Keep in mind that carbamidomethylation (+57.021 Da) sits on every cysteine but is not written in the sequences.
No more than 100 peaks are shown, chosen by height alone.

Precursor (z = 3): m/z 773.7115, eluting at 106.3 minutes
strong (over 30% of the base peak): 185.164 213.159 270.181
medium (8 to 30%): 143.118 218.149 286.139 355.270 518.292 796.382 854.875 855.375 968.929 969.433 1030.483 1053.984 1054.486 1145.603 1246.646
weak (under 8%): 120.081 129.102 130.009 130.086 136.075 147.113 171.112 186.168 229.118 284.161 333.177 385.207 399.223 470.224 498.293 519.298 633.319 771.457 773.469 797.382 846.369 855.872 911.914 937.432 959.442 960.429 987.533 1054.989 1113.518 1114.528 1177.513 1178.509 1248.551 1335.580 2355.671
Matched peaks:
- y1 +K, 147.11
- y2 +A, 218.15
- y3 +D, 333.18
- y5 +GK, 518.29
- y6 +D, 633.32
- y7 +Y, 796.38
- y8 +Y, 959.44
- y9 +A, 1030.48
- y10 +M[Oxidation], 1177.51
- y11 +A, 1248.55
- y12 +S, 1335.58
- y16(2+), 854.88
- y18(2+) +DL, 968.93
- y20(2+) +GI, 1053.98
- b2 +VI, 213.16
- b3 +G, 270.18
- b5 +ID, 498.29
- y1-18, 129.10
- y1-17, 130.09
- y10-64, 1113.52
- y16-17(2+), 846.37
- a2, 185.16
- internal IG-28, 143.12
- internal IG, 171.11
- internal ID, 229.12
- internal GID, 286.14
- internal IGID, 399.22
- imm Y, 136.08
- a2 M+1, 186.17
- y5 M+1, 519.30
- y7 M+1, 797.38
- y16(2+) M+1, 855.38
- y16(2+) M+2, 855.87
- y18(2+) M+1, 969.43
- y20(2+) M+1, 1054.49
- y20(2+) M+2, 1054.99
- y10-64 M+1, 1114.53
- y10 M+1, 1178.51
ID: VIGIDLGTTNSAM[Oxidation]AYYDGKDAK
ID confidence: 0.99
Competing matches: none close
PTMs: oxidation on M13
Monoisotopic mass: 2318.1100 Da
Explained intensity: 82%
Bond coverage: 16 of 21

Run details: Sample organism: Nautilia sp. PV-1. Conditions of this sample: strain: PV-1; material: cells; genome: NZ_CP026530. Protease for the digest: trypsin. Acquired on Q Exactive HF.